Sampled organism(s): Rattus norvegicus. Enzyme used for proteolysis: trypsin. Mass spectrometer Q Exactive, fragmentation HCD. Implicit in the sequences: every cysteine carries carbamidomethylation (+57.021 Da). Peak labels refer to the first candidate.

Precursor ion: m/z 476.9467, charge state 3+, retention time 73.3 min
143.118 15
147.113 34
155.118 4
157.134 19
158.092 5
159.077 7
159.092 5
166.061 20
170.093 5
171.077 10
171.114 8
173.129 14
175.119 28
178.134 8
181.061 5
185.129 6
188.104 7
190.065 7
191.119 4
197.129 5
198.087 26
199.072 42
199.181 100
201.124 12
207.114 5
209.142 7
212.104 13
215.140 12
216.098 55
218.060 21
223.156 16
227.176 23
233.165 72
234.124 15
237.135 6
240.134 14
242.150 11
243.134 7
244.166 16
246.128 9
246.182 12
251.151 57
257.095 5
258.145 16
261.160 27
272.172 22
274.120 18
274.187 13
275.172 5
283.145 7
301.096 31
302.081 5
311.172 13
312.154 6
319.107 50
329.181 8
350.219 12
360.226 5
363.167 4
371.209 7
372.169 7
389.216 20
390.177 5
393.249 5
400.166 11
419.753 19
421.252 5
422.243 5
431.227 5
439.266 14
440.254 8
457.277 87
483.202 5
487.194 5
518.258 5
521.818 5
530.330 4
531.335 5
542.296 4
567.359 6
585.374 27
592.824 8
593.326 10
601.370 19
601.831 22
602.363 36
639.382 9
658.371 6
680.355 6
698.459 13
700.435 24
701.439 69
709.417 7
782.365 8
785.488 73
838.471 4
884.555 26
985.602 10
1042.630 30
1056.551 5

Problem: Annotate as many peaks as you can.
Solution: y1 at 147.113, y2 at 246.182, y3 at 360.226, y4 at 457.277, y5 at 585.374, y6 at 698.459, y7 at 785.488, y7++ at 393.249, y8 at 884.555, y9 at 985.602, y10 at 1042.630, y10++ at 521.818, y11++ at 601.831, y12++ at 658.371, b2 at 227.176, y4-H2O at 439.266, y4-NH3 at 440.254, y11-H2O++ at 592.824, y11-NH3++ at 593.326, a2 at 199.181, int. GTV-H2O at 240.134, int. GTV at 258.145, int. CGT-H2O at 301.096, int. PNV at 311.172, int. CGT at 319.107

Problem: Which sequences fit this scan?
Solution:
1. ILCGTVSIKPNVK (99%)